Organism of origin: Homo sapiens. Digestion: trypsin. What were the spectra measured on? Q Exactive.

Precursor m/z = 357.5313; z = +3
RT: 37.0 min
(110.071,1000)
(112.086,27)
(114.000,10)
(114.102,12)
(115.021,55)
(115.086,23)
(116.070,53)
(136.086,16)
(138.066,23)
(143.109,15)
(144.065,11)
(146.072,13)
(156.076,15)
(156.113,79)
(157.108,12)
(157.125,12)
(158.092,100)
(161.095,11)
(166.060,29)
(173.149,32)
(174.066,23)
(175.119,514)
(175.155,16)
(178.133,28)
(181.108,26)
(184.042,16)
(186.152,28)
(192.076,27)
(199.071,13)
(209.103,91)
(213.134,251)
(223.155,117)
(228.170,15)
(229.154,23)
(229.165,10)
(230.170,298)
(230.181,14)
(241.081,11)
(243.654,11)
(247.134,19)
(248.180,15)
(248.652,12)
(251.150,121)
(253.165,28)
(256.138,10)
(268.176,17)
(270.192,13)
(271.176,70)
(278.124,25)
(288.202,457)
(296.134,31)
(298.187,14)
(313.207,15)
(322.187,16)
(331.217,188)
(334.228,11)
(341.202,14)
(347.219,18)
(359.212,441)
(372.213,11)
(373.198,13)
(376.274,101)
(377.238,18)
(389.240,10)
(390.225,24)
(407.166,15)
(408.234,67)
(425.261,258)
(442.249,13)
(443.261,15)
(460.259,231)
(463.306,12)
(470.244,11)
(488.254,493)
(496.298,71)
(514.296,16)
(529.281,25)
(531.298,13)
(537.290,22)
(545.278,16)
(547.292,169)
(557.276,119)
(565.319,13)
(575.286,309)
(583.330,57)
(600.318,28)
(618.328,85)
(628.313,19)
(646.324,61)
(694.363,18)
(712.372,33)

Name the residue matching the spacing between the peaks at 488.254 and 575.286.
The residue matching the gap of 87.032 is serine (S), residue mass 87.032.

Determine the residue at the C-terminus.
Arginine, R.

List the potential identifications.
* [TMT6plex]-EESAHLR | 99%

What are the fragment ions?
- 110.071: imm. H
- 112.086: imm. R-NH3
- 157.108: y1-H2O
- 158.092: y1-NH3
- 175.119: y1
- 181.108: int(AH-CO)
- 209.103: int(AH)
- 213.134: y3++
- 223.155: int(HL-CO)
- 230.170: whole tag
- 248.652: y4++
- 251.150: int(HL)
- 270.192: y2-H2O
- 271.176: y2-NH3
- 278.124: int(SAH-H2O)
- 288.202: y2
- 296.134: int(SAH)
- 322.187: int(AHL)
- 331.217: a1
- 359.212: b1
- 408.234: y3-NH3
- 425.261: y3
- 460.259: a2
- 470.244: b2-H2O
- 488.254: b2
- 496.298: y4
- 547.292: a3
- 557.276: b3-H2O
- 565.319: y5-H2O
- 575.286: b3
- 583.330: y5
- 618.328: a4
- 628.313: b4-H2O
- 646.324: b4
- 694.363: y6-H2O
- 712.372: y6

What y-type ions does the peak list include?
y1, y2, y3, y4, y5 and y6.

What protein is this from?
Mitotic spindle assembly checkpoint protein MAD1 (MAD1L1, Q9Y6D9), residues 264 to 270.